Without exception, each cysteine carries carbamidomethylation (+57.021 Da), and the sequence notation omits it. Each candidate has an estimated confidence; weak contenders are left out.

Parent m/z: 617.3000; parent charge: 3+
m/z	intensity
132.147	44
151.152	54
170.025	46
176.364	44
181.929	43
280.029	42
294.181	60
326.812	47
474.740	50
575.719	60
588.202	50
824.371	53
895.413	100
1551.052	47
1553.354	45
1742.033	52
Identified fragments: 895.41 is y8, 294.18 is y2, 824.37 is y7
Best candidate: ESYTITFLAAQDTDFK
Probability correct: 0.60

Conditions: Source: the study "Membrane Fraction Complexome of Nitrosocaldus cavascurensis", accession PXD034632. Sampled organism(s): Candidatus Nitrosocaldus cavascurensis. The sample was digested using trypsin. The mass spectrometer was Q Exactive HF. Where isotope peaks gave a fragment's charge, it was converted to its singly charged m/z.